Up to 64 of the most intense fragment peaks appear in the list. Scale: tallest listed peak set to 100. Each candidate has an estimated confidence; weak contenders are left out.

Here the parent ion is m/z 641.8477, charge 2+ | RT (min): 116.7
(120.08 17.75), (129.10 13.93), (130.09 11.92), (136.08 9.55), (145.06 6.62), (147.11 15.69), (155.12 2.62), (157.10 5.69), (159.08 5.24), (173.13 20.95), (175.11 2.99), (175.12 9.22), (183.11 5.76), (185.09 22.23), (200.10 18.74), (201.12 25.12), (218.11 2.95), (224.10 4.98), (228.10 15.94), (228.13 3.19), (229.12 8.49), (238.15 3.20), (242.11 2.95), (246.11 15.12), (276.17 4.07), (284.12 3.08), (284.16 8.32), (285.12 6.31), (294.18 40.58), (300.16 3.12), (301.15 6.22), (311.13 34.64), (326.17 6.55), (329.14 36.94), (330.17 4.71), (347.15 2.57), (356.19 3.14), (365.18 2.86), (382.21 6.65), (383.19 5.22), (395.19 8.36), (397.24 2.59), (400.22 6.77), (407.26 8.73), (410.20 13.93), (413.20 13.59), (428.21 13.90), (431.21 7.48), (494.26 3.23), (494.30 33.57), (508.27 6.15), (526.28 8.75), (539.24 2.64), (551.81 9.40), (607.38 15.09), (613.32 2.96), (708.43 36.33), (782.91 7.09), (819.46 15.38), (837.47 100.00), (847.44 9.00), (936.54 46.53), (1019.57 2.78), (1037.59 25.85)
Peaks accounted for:
120.08 → Imm-F
129.10 → y1-H2O
130.09 → y1-NH3
145.06 → b2
147.11 → y1
159.08 → int(GT)
173.13 → int(TV-CO)
183.11 → int(TV-H2O)
201.12 → int(TV)
218.11 → a3
228.10 → b3-H2O
229.12 → int(VE)
246.11 → b3
276.17 → y2-H2O
294.18 → y2
329.14 → b4-H2O
330.17 → int(TVE)
347.15 → b4
407.26 → y3
428.21 → b5-H2O
431.21 → int(TTVE)
494.30 → y4
607.38 → y5
708.43 → y6
819.46 → y7-H2O
837.47 → y7
936.54 → y8
1019.57 → y9-H2O
1037.59 → y9
Top candidate: SGTTVETISIFK
Certainty: likely, 70%
Other possibilities: SGTTVETLSIFK [long shot, 30%]
Leucine and isoleucine cannot be told apart here.

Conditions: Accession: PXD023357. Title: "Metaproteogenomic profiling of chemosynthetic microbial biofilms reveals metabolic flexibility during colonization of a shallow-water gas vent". For digestion, trypsin was used.